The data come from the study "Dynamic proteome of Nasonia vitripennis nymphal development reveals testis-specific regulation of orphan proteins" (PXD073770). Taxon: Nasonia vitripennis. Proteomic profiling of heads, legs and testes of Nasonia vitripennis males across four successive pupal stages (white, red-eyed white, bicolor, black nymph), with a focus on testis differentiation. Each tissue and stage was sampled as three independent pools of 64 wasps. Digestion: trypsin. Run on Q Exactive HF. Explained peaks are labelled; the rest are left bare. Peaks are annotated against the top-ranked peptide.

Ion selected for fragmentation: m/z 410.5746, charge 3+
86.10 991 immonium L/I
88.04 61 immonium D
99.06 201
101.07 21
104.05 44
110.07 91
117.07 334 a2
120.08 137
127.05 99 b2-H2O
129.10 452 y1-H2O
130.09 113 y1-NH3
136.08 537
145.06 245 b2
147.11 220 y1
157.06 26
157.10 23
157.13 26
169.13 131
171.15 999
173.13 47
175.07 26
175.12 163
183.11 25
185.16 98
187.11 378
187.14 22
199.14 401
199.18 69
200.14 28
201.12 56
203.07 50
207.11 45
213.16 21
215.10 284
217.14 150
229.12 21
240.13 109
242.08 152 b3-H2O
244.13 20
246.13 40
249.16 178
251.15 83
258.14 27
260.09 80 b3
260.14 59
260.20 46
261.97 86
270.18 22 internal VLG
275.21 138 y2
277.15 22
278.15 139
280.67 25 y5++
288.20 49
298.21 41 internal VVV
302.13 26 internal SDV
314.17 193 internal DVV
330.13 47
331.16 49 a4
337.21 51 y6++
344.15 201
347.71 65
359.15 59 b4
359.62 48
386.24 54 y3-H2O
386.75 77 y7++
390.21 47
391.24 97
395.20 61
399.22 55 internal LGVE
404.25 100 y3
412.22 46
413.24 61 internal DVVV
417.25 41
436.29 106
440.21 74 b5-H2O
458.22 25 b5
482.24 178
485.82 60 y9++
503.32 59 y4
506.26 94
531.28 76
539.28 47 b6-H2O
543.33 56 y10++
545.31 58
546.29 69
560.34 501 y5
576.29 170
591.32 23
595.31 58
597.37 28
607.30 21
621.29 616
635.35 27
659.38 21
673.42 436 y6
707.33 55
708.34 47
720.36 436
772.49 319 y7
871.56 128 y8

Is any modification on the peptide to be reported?
No, nothing to report.

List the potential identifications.
1. GSDVVVLGVEKK [99%]